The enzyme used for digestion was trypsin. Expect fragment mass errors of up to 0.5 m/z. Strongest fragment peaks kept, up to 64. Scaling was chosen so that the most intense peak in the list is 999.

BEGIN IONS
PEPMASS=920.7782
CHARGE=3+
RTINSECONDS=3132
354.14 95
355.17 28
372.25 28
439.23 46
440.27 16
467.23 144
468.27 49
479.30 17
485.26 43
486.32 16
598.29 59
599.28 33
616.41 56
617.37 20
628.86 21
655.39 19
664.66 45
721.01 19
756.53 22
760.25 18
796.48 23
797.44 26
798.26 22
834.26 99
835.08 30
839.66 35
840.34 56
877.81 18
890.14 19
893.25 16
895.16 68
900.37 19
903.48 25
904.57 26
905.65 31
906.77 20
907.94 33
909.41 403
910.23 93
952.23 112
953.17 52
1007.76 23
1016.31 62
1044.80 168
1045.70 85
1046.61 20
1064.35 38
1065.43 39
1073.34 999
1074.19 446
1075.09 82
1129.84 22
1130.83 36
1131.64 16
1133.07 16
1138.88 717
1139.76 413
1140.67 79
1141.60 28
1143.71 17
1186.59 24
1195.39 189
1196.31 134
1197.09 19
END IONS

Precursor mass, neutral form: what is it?
2759.313 Da, i.e. (m/z − 1.00728) × 3.

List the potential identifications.
ENQIMGGQNNYALASHHVFGLTGSSK
How sure: firm, 99%

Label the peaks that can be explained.
1073.34 [y21++] | 1138.88 [y22++] | 1195.39 [y23++] | 1044.80 [y20++] | 467.23 [b4-H2O] | 952.23 [y18++] | 354.14 [b3-H2O] | 895.16 [y17++] | 598.29 [b5-H2O] | 616.41 [b5] | 840.34 [b8-H2O] | 485.26 [b4] | 372.25 [b3] | 756.53 [y15++] | 617.37 [b5 M+1] | 486.32 [b4 M+1]

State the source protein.
Sortase A (strA, Q8E5N2, Streptococcus agalactiae), residues 125 to 150.

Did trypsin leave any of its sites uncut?
Count: 0.

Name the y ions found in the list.
y15, y17, y18, y20, y21, y22 and y23.

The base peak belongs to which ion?
m/z 1073.34 is assigned as y21++, that is, the last 21 residues (GGQNNYALASHHVFGLTGSSK), charge 2+.